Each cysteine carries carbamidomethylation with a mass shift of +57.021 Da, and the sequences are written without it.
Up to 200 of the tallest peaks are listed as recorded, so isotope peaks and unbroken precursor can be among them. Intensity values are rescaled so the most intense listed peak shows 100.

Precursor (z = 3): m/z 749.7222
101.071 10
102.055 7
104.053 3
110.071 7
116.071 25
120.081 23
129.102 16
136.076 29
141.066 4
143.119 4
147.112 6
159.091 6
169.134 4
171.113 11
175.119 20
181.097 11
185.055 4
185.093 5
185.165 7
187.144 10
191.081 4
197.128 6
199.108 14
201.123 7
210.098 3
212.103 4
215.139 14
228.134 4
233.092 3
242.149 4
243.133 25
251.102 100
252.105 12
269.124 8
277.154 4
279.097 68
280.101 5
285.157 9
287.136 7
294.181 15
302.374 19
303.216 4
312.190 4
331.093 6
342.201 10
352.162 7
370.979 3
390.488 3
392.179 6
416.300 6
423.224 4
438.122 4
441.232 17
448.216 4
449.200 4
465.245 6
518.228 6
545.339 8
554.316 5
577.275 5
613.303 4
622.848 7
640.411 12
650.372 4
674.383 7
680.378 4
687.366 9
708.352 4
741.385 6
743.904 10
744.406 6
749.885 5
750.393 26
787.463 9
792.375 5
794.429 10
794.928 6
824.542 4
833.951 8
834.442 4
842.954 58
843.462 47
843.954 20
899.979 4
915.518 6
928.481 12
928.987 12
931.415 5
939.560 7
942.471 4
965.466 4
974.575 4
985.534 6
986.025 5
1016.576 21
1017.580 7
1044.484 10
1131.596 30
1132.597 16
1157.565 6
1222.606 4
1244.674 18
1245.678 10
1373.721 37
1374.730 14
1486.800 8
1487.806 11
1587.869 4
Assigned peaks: 175.119: y1, 303.216: y2, 416.300: y3, 545.339: y4, 674.383: y5, 787.463: y6, 915.518: y7, 1016.576: y8, 1131.596: y9, 1244.674: y10, 622.848: y10++, 1373.721: y11, 687.366: y11++, 1486.800: y12, 743.904: y12++, 1587.869: y13, 794.429: y13++, 842.954: y14++, 899.979: y15++, 928.481: y16++, 279.097: b2, 392.179: b3, 449.200: b4, 833.951: y14-H2O++, 834.442: y14-NH3++, 251.102: a2, 143.119: internal LG-CO, 171.113: internal LG, 181.097: internal PT-H2O, 187.144: internal TI-CO, 197.128: internal TI-H2O, 199.108: internal PT, 212.103: internal NP, 215.139: internal TI, 242.149: internal QL, 243.133: internal IE, 269.124: internal GNP, 277.154: internal YL, 285.157: internal LGN, 294.181: internal PTI-H2O, 312.190: internal PTI, 441.232: internal PTIE, 448.216: internal YLGN, 554.316: internal PTIEI, 101.071: immonium Q, 102.055: immonium E, 136.076: immonium Y, 252.105: a2 isotope, 280.101: b2 isotope, 744.406: y12++ isotope, 794.928: y13++ isotope, 843.462: y14++ isotope, 843.954: y14++ 2nd isotope, 928.987: y16++ isotope, 1017.580: y8 isotope, 1132.597: y9 isotope, 1245.678: y10 isotope, 1374.730: y11 isotope, 1487.806: y12 isotope
Proposed peptides:
1. DYLGNPTIEIDTQLEELKR (prob. 99%)
Mods: none | Calculated mass: 2246.1430 Da | Precursor error: +0.8 ppm | Intensity explained: 72% | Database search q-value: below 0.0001 | Protein match: Nesprin-1 (Syne1, Q6ZWR6) | Protein's organism: Mus musculus | Neutral mass: 2246.145 Da

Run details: Species in the dataset: Mus musculus and Rattus norvegicus. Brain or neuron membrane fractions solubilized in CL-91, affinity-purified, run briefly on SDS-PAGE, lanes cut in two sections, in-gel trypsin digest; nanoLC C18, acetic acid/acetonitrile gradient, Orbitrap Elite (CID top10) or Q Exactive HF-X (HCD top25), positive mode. Recorded for this sample: material: brain membrane fraction; treatment: none (input membranes); method: Q Exactive HF-X, HCD top25. Peptides were generated by digestion with trypsin. How were the ions fragmented? By HCD.